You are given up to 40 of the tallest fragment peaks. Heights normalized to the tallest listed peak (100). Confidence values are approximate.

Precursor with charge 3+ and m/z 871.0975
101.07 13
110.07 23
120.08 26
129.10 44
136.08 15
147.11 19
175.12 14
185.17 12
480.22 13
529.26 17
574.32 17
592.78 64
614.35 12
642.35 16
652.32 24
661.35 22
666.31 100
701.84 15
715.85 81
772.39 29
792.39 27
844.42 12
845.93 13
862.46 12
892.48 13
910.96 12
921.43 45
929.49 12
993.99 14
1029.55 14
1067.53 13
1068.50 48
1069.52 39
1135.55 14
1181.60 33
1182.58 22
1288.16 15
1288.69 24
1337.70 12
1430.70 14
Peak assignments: 147.11 y1, 574.32 y5, 661.35 y6, 792.39 y7, 921.43 y8, 1068.50 y9, 1181.60 y10, 1135.55 y19(2+), 592.78 b10(2+), 666.31 b11(2+), 1430.70 b12, 715.85 b12(2+), 772.39 b13(2+), 845.93 b14(2+), 129.10 y1-H2O, 101.07 imm. Q, 110.07 imm. H, 120.08 imm. F
Assignment: VNQHFGRSEEFVIFEMSGQEIK
Certainty: 90%
Molecular formula: C116H175N31O36S
Monoisotopic mass: 2610.2537 Da
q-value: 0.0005
Protein match: Predicted Fe-Mo cluster-binding protein, NifX family (SAMN02745219_02248, A0A1M6I8T3)
Neutral mass: 2610.271 Da
Termini: one end was not made by the enzyme

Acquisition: The analysed material came from Desulfofundulus sp. TPOSR. Conditions of this sample: strain: TPOSR (DSM 110707); genome: GCF_011393055.1; material: cells; treatment: lactate (20 mM) as electron donor; time: mid-exponential phase. The proteins had been digested by trypsin. Mass spectrometer: Orbitrap Exploris 480. Fragmentation method: HCD.